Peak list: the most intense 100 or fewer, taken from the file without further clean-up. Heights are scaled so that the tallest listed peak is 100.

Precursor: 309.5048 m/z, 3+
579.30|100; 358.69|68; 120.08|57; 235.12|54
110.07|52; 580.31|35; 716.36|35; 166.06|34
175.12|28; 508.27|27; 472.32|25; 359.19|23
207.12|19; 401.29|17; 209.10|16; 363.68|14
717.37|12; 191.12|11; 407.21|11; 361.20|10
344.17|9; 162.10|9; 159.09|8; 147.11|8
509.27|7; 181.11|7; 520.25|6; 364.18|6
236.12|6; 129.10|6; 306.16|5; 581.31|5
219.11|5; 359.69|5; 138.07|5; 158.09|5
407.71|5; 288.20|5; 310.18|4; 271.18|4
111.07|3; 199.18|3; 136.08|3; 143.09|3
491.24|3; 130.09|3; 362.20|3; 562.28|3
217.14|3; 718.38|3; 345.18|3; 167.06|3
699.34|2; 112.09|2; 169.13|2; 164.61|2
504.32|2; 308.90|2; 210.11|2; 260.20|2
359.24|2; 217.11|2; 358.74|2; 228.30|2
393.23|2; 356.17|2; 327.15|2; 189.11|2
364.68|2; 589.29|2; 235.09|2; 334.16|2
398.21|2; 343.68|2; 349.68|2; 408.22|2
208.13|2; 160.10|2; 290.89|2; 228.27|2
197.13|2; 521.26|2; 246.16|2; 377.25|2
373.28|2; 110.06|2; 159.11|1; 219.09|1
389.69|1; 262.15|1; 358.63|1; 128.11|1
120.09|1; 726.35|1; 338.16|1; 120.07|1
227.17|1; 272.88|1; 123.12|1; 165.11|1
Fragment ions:
175.12 → y1
361.20 → y2
508.27 → y3
579.30 → y4
716.36 → y5
358.69 → y5²⁺
407.21 → y6²⁺
158.09 → y1-NH3
344.17 → y2-NH3
491.24 → y3-NH3
562.28 → y4-NH3
699.34 → y5-NH3
181.11 → int. HA-CO
191.12 → int. AF-CO
207.12 → int. PH-CO
209.10 → int. HA
219.11 → int. AF
235.12 → int. PH
306.16 → int. PHA
334.16 → int. FW
356.17 → int. HAF
110.07 → imm. H
112.09 → imm. R-NH3
120.08 → imm. F
159.09 → imm. W
111.07 → imm. H isotope
160.10 → imm. W isotope
208.13 → int. PH-CO isotope
210.11 → int. HA isotope
236.12 → int. PH isotope
345.18 → y2-NH3 isotope
359.19 → y5²⁺ isotope
359.69 → y5²⁺ 2nd isotope
362.20 → y2 isotope
407.71 → y6²⁺ isotope
408.22 → y6²⁺ 2nd isotope
509.27 → y3 isotope
580.31 → y4 isotope
581.31 → y4 2nd isotope
717.37 → y5 isotope
Sequence: IPHAFWR (prob. 99%)
Explained intensity: 74%; Bond coverage: 6 of 6; Source protein: DNA damage-binding protein 1 (A0A8R2AJ91); Neutral mass: 925.493 Da; Order not fixed by the main ion series: none

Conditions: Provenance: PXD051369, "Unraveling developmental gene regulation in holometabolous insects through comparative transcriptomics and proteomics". Source species: Bombyx mori. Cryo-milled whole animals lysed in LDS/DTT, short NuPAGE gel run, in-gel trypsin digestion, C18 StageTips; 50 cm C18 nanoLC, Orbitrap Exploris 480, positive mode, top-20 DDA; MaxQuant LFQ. The protein sample was treated with trypsin for digestion. The instrument in this experiment was Orbitrap Exploris 480; ions were fragmented by HCD.